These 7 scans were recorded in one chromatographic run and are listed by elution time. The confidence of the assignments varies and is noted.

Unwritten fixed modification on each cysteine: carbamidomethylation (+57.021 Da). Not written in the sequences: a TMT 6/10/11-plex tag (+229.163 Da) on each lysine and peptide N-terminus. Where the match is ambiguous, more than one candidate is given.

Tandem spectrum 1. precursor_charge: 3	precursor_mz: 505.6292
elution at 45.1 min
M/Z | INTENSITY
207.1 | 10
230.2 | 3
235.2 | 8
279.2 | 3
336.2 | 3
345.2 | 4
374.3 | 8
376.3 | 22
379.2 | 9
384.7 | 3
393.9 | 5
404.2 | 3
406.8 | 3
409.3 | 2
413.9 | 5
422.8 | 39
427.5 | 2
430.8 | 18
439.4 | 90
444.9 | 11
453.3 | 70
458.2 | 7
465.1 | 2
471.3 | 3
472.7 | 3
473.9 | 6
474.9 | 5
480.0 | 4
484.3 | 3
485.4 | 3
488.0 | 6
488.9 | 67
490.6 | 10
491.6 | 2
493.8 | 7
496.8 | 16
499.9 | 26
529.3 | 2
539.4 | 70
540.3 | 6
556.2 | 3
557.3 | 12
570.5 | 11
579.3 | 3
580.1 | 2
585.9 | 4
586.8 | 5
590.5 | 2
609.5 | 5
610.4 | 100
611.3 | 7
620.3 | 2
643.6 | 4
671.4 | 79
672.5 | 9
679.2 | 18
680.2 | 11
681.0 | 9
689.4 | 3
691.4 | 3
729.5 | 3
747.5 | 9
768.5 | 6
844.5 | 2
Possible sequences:
* DIVNPHAYK: 99%
Modified residues: only the fixed ones; Molecular formula: C64[13C]8H113N15[15N]2O18; Bond coverage: 8 of 8; Order taken from the database: none
Assigned peaks: b4²⁺ = 336.2 | b1 = 345.2 | y4²⁺ = 374.3 | y1 = 376.3 | y5²⁺ = 422.8 | b6²⁺ = 453.3 | b2 = 458.2 | b7²⁺ = 488.9 | prec-H2O³⁺ = 499.9 | y2 = 539.4 | y2+i = 540.3 | b3 = 557.3 | b8²⁺ = 570.5 | y8²⁺ = 585.9 | y3 = 610.4 | y3+i = 611.3 | b4 = 671.4 | b4+i = 672.5 | y4 = 747.5 | b5 = 768.5 | y5 = 844.5

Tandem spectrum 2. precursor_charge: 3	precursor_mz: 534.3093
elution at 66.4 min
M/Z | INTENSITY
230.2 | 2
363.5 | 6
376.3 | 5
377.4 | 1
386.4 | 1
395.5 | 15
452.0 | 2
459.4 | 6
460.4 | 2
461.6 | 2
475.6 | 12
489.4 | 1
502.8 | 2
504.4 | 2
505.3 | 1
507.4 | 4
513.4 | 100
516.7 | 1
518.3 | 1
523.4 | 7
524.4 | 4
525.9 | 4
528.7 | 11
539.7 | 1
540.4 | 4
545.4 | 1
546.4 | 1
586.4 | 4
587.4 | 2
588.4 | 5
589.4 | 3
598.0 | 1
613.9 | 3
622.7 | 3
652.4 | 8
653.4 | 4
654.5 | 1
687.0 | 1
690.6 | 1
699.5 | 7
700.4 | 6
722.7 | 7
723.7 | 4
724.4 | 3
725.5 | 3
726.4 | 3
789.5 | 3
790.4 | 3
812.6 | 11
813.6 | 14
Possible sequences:
* ELNILHEM[+15.9949]K: 99%
Modified residues: oxidation on M8; Molecular formula: C65[13C]8H123N15[15N]2O20S; Bond coverage: 6 of 8; Order taken from the database: E1-N3
Assigned peaks: y1 = 376.3 | y1+i = 377.4 | y4²⁺ = 395.5 | y5²⁺ = 452.0 | b6²⁺ = 475.6 | y2 = 523.4 | prec-H2O³⁺ = 528.7 | b3 = 586.4 | y3 = 652.4 | y3+i = 653.4 | b4 = 699.5 | y4 = 789.5 | b5 = 812.6

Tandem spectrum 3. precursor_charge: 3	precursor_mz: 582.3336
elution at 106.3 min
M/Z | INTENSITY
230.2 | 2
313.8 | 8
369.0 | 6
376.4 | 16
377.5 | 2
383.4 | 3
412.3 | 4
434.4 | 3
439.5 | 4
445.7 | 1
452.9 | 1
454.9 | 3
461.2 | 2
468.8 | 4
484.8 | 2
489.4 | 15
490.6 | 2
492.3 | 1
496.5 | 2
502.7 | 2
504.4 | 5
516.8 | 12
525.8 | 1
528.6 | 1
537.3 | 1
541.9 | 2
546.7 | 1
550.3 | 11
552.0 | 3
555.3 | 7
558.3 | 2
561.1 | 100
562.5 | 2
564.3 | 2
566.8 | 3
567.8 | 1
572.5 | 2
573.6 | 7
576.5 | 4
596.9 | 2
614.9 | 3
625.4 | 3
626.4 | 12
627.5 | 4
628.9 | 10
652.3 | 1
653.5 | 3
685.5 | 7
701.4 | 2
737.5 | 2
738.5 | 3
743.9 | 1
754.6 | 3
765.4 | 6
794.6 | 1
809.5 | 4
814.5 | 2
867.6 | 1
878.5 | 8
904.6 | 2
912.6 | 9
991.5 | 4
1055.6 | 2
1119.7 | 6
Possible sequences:
* M[+15.9949]DCLLLQHLK: 99%
Modified residues: oxidation on M1; Molecular formula: C71[13C]8H135N17[15N]2O20S2; Bond coverage: 6 of 9; Order taken from the database: M1-L4
Assigned peaks: y3²⁺ = 313.8 | y1 = 376.4 | y1+i = 377.5 | y5²⁺ = 434.4 | y2 = 489.4 | y2+i = 490.6 | b6²⁺ = 496.5 | y3 = 626.4 | b8²⁺ = 628.9 | y4 = 754.6 | b4 = 765.4 | y5 = 867.6 | b5 = 878.5 | b6 = 991.5 | b7 = 1119.7

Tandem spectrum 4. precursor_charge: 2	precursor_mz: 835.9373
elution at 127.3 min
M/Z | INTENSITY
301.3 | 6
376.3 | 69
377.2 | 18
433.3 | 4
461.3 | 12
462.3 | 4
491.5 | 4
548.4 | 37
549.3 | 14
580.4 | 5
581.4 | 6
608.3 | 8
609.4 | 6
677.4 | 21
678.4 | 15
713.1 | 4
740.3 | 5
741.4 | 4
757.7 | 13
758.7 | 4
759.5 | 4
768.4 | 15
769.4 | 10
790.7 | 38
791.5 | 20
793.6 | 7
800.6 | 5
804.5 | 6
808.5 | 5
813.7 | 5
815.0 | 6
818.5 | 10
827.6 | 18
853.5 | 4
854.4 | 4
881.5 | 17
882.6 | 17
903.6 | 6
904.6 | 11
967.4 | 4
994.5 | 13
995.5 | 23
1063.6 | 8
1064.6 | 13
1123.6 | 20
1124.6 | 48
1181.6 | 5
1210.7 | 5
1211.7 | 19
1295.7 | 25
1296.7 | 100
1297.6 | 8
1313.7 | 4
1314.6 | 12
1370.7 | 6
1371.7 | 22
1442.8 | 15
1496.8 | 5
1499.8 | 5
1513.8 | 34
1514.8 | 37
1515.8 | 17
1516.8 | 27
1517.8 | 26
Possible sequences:
* ACFCLLEGDK: 99%
Modified residues: only the fixed ones; Molecular formula: C67[13C]8H121N15[15N]2O21S2; Bond coverage: 9 of 9; Order taken from the database: none
Assigned peaks: b1 = 301.3 | y1 = 376.3 | y1+i = 377.2 | a2 = 433.3 | b2 = 461.3 | b2+i = 462.3 | y2 = 491.5 | y3 = 548.4 | y3+i = 549.3 | a3 = 580.4 | b3 = 608.3 | y4 = 677.4 | a4 = 740.3 | b4 = 768.4 | y5 = 790.7 | y5+i = 791.5 | a5 = 853.5 | b5 = 881.5 | y6 = 903.6 | b6 = 994.5 | y7 = 1063.6 | b7 = 1123.6 | y8 = 1210.7 | b9 = 1295.7 | y9 = 1370.7

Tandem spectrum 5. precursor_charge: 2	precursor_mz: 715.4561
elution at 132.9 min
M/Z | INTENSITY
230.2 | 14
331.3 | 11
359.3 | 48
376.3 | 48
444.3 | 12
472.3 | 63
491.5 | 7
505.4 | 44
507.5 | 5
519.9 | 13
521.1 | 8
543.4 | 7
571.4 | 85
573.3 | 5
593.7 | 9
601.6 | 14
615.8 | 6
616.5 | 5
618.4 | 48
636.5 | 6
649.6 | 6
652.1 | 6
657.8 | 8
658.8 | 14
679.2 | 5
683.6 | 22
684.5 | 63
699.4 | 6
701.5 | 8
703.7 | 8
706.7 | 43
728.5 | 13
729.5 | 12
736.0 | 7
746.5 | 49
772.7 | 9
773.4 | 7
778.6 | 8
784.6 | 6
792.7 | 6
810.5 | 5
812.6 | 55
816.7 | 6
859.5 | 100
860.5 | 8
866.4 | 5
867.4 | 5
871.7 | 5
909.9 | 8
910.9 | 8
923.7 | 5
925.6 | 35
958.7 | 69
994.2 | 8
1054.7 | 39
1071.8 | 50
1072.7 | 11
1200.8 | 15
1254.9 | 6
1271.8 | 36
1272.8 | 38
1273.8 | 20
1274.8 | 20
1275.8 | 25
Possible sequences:
* EIVLQLEK: 99%
Modified residues: only the fixed ones; Molecular formula: C60[13C]8H118N12[15N]2O18; Bond coverage: 7 of 7; Order taken from the database: none
Assigned peaks: a1 = 331.3 | b1 = 359.3 | y1 = 376.3 | a2 = 444.3 | b2 = 472.3 | y2 = 505.4 | a3 = 543.4 | b3 = 571.4 | y3 = 618.4 | b4 = 684.5 | prec-H2O²⁺ = 706.7 | y4-H2O = 728.5 | y4 = 746.5 | a5 = 784.6 | b5 = 812.6 | y5 = 859.5 | y5+i = 860.5 | b6 = 925.6 | y6 = 958.7 | b7 = 1054.7 | y7 = 1071.8 | y7+i = 1072.7

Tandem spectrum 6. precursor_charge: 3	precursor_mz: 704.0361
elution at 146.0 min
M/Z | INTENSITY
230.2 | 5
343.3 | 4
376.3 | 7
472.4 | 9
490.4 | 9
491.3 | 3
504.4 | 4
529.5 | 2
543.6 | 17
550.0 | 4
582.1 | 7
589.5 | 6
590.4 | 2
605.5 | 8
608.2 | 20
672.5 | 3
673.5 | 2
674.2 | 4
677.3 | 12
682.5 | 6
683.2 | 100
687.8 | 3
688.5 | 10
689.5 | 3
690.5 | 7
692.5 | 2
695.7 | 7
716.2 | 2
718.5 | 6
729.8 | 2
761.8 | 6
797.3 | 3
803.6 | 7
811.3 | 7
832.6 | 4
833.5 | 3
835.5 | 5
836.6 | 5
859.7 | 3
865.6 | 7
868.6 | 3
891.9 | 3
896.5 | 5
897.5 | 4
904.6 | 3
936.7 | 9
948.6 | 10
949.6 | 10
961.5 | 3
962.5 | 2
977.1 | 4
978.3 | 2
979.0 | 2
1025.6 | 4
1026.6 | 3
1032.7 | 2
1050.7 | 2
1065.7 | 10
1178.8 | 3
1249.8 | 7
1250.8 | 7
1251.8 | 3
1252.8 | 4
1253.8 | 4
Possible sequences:
* VVMEFLHECM[+15.9949]VNK: 99%
Modified residues: oxidation on M10; Molecular formula: C87[13C]8H154N20[15N]2O25S3; Bond coverage: 9 of 12; Order taken from the database: V1-E4
Assigned peaks: y1 = 376.3 | y2-H2O = 472.4 | y2 = 490.4 | y2+i = 491.3 | b7²⁺ = 543.6 | y7²⁺ = 582.1 | y3 = 589.5 | y3+i = 590.4 | b8²⁺ = 608.2 | b9²⁺ = 687.8 | b4 = 688.5 | b4+i = 689.5 | y4-H2O = 718.5 | b5 = 835.5 | y5 = 896.5 | y5+i = 897.5 | b6 = 948.6 | y6 = 1025.6

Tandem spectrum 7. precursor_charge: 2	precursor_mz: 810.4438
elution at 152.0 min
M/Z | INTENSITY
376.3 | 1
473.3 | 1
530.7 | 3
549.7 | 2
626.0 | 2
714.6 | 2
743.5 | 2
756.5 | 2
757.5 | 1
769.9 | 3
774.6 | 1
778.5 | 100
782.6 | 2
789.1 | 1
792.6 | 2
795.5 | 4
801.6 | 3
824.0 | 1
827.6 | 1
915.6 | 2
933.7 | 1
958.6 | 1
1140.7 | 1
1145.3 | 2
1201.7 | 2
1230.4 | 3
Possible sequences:
* GEGLQLMNLM[+15.9949]LR: 50%
* GEGLQLM[+15.9949]NLMLR: 40%
Assigned peaks (top candidate): prec-H2O²⁺ = 801.6 | b6 = 827.6 | b7 = 958.6

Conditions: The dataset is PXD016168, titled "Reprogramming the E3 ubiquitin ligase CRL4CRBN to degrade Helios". Species sampled: Homo sapiens. Conditions of this sample: run type: fraction series; strain: Jurkat; material: cells; health: T-cell acute lymphoblastic leukemia cell line; time: 4 hours; tmt channels: vehicle (DMSO) x3, ALV1 1 µM, ALV2 1 µM; fraction: 15. The proteins had been digested by trypsin. Setup: Orbitrap Fusion Lumos, CID. Fragments were measured at unit resolution, so match them within 0.5 m/z.